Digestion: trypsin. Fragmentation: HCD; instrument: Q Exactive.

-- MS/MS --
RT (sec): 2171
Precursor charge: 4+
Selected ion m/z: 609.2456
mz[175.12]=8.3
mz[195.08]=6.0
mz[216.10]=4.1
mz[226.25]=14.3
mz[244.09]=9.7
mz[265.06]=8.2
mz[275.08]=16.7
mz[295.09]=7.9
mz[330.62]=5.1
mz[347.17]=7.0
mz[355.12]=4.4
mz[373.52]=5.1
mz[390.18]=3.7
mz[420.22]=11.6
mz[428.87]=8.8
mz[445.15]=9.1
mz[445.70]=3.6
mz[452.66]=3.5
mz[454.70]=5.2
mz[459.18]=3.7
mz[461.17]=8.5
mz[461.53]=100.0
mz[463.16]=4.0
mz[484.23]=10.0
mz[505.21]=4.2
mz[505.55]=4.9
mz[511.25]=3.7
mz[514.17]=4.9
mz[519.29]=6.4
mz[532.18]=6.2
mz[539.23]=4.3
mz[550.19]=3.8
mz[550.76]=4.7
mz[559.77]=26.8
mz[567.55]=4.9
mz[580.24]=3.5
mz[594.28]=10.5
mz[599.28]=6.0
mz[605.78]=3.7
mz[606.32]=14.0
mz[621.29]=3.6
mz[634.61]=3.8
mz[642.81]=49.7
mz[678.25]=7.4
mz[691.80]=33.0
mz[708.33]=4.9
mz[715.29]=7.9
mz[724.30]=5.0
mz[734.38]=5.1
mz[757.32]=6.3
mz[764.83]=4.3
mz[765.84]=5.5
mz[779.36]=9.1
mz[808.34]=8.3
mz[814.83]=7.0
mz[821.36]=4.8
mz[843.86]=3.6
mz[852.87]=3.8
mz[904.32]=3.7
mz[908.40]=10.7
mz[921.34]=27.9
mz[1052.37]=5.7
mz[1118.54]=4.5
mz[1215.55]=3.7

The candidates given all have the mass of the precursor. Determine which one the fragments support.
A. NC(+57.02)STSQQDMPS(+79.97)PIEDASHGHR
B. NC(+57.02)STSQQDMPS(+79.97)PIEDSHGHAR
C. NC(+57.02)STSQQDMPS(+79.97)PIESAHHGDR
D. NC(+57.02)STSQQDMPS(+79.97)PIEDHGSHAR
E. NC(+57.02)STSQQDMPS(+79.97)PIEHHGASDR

C, that is, NC(+57.02)STSQQDMPS(+79.97)PIESAHHGDR.

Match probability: 99%
Assigned peaks:
* 461.53 = y12+++
* 642.81 = y12-H3PO4++
* 691.80 = y12++
* 921.34 = b8+
* 559.77 = y10++
* 275.08 = b2+
* 908.40 = y8+
* 594.28 = y11-H3PO4++
* 484.23 = y4+
* 244.09 = int QD
* 445.15 = b4-H2O+
* 779.36 = y7+
* 175.12 = y1+
* 265.06 = int PS(+79.97)
* 678.25 = b6+
* 347.17 = y3+
* 814.83 = y14++
* 757.32 = y13++
* 532.18 = b5-H2O+
* 1052.37 = b9+
* 765.84 = y14-H3PO4++
* 454.70 = y8++
* 373.52 = y10+++
* 708.33 = y13-H3PO4++
* 505.55 = y13+++ iso1
* 550.76 = y10-H2O++
* 1118.54 = y10+
* 505.21 = y13+++
* 216.10 = int SQ
* 463.16 = b4+
* 550.19 = b5+
* 511.25 = y9++
* 459.18 = int SQQD
* 904.32 = b8-NH3+
* 390.18 = y7++
* 621.29 = y5+
* 445.70 = y8-H2O++